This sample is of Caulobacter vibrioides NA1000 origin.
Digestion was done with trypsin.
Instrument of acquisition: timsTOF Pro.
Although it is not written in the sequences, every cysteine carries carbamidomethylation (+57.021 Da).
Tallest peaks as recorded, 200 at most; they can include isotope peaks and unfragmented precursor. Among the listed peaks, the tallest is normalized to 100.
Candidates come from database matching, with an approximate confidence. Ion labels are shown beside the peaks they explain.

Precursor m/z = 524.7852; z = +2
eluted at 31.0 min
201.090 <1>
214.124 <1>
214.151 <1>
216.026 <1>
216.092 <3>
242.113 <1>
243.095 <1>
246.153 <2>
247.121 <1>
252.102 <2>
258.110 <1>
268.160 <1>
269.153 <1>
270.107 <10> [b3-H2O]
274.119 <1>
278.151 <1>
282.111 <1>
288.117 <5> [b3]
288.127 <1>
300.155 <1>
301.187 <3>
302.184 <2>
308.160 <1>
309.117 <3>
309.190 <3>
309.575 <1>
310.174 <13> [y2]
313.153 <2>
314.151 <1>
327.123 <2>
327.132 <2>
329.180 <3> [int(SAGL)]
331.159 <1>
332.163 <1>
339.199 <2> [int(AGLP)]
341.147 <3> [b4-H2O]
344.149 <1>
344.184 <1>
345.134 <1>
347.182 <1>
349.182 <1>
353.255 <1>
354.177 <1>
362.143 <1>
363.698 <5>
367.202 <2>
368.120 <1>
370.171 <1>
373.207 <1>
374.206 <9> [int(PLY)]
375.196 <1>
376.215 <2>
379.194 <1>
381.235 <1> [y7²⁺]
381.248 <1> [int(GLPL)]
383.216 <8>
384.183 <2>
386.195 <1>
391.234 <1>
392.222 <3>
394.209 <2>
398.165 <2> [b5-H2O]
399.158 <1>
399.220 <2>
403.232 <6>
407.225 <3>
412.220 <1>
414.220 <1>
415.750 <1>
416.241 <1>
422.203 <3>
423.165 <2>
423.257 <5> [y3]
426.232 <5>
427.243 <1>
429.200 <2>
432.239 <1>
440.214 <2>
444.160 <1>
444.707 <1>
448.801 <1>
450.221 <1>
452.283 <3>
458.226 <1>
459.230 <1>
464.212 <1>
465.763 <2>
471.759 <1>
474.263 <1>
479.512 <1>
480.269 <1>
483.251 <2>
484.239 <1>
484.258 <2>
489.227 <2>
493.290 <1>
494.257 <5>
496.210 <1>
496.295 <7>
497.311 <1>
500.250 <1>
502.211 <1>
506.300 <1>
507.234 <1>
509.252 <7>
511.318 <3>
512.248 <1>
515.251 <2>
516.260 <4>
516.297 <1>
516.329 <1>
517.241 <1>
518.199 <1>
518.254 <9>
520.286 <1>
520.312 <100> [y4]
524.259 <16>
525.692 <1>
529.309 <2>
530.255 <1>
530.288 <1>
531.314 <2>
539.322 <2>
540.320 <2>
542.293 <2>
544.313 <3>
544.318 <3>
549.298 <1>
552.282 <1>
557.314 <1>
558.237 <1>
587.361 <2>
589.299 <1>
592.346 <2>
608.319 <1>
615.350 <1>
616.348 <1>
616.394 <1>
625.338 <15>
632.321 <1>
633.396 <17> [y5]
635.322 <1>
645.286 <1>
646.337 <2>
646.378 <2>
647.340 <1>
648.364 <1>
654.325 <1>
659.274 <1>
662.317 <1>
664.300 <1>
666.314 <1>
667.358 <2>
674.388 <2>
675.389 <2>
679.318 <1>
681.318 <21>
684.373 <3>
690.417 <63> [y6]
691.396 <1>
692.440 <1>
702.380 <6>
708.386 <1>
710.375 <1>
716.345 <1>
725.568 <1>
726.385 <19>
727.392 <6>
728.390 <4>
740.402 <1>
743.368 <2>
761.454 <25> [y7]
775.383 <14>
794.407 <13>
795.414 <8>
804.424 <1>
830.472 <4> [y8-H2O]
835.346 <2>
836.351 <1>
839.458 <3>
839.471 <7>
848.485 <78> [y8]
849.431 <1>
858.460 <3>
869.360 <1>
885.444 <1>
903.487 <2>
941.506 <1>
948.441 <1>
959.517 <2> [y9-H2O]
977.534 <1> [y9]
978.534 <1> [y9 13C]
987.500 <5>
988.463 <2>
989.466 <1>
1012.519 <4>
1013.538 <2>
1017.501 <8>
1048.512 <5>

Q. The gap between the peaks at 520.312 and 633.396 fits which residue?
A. The gap is 113.084, which matches leucine or isoleucine (L/I), residue mass 113.084.

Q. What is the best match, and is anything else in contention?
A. AESAGLPLYK
Probability: 0.99
Lower-ranked matches: -

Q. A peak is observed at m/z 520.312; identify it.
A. m/z 520.312 represents y4, namely the last 4 residues (PLYK), charge 1+.

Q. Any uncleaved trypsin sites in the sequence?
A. No site was missed.